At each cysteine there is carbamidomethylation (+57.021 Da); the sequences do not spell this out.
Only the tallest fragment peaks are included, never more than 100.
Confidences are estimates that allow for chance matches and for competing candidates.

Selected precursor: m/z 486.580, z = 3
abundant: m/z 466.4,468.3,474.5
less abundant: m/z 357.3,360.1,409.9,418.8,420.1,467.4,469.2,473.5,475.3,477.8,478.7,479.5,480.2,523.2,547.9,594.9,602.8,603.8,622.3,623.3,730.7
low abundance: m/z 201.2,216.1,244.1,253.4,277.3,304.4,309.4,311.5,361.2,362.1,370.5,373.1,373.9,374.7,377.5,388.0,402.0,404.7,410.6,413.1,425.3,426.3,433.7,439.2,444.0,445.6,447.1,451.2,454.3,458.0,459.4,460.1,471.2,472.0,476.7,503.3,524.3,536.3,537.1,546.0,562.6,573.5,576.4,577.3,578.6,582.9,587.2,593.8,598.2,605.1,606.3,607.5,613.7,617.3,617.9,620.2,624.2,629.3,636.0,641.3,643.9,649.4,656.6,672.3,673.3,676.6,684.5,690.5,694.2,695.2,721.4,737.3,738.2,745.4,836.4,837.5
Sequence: KDSGFTTVVGDGFK
How sure: 99%
Competing matches: n/a
Modified residues: none | Molecular formula: C65H100N16O22 | Share of listed intensity explained: 29% | Bonds covered: 6 of 13 | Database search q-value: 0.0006 | Protein's organism: Ceratopteris richardii | Precursor neutral mass: 1456.718 Da | Order not fixed by the main ion series: K1-D2, S3-T7, D11-G12, F13-K14
Matched peaks: y4 466.4 | y5 523.2 | y6 622.3 | y7 721.4 | b2 244.1 | b7 737.3 | b8 836.4 | b8++ 418.8 | b9++ 468.3 | b12++ 582.9 | b8-H2O++ 409.9 | a2 216.1 | b13++ or y13-H2O++ 656.6 | y4 M+1 467.4 | y5 M+1 524.3 | y6 M+1 623.3

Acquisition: Organism(s): Ceratopteris richardii. Digestion protease: trypsin. MS instrument: Orbitrap Fusion. The fragment scans are low resolution (about ±0.5 m/z).